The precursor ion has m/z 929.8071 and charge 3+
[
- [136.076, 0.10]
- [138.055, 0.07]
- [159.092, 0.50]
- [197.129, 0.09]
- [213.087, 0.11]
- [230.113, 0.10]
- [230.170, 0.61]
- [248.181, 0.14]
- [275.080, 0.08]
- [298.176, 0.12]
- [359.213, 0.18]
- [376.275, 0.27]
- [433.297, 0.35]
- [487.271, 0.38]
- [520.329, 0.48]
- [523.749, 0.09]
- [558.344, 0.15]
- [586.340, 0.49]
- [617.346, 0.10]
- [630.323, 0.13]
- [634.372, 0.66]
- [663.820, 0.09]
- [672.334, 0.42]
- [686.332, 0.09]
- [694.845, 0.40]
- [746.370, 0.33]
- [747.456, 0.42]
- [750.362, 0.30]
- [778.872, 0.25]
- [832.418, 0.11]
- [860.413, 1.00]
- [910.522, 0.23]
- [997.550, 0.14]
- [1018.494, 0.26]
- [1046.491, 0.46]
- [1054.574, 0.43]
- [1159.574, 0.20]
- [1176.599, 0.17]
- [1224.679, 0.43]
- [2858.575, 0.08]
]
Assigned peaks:
y1 376.28
y2 433.30
y3 520.33
y4 634.37
y5 747.46
y6 910.52
y7 997.55
y8 1054.57
y10 1224.68
b1 359.21
b2 487.27
b3 586.34
b4 746.37
b5 860.41
b6 1046.49
b7 1159.57
y4-17 617.35
a3 558.34
a5 832.42
a6 1018.49
internal C[Carbamidomethyl]N 275.08
imm. Y 136.08
imm. W 159.09
cleaved tag 230.17
Candidate sequences:
1. [TMT6plex]-EQVC[Carbamidomethyl]NWLM[Oxidation]EQGLGSYLNSGK[TMT6plex] (very likely)
Modified residues: a TMT 6/10/11-plex tag on the N-terminus, carbamidomethylation on C4, oxidation on M8 and a TMT 6/10/11-plex tag on K20
Precursor error: +7.9 ppm
Bonds covered: 16 of 19
Species: Homo sapiens
Precursor neutral mass: 2786.399 Da
Residues the ladder does not order: M8-Q10, G11-L12

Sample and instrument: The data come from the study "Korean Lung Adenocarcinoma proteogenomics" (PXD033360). organism=Homo sapiens. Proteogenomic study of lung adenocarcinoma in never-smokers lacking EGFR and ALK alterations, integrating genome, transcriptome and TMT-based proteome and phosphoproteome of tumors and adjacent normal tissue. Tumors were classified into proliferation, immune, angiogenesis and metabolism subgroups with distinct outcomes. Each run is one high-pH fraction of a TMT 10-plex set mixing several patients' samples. Recorded for this sample: material: lung tissue; clinical group: never-smoker lung adenocarcinoma without EGFR or ALK alteration; extract: tryptic peptides, high-pH reversed-phase fraction, global proteome; fraction: 17. Enzyme used for proteolysis: trypsin. The measurements used Q Exactive as the mass spectrometer and HCD for fragmentation.